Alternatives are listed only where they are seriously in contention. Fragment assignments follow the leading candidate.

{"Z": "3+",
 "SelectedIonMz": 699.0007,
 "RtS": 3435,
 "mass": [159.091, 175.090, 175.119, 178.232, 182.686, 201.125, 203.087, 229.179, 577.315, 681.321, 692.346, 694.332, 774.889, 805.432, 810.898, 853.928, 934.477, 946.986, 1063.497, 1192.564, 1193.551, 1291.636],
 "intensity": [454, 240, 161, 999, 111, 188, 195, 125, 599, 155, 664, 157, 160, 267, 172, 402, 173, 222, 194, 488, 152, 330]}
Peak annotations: [(175.119, "y1 +R"), (577.315, "y5"), (692.346, "y6 +D"), (805.432, "y7 +L"), (934.477, "y8 +E"), (1192.564, "y10 +EE"), (1291.636, "y11 +V"), (774.889, "y13^2 +EK"), (853.928, "y15^2 +SA"), (203.087, "b2 +MA"), (175.090, "a2"), (159.091, "Imm-W")]
Peptide candidates:
  MAWSAEKVEEELDGIMTR (near certain)
PTMs: none
Formula: C89H143N23O31S2
Mass error: +2.0 ppm
Matched intensity: 63%
Bonds covered: 10 of 17
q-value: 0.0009
Precursor neutral mass: 2093.980 Da

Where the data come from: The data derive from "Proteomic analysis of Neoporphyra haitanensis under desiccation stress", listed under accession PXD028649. Sample: Pyropia haitanensis. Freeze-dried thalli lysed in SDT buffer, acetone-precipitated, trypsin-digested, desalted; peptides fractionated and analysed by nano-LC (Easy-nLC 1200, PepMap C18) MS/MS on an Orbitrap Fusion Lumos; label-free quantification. Proteins were digested with trypsin. The instrument in this experiment was Orbitrap Fusion Lumos; ions were fragmented by HCD.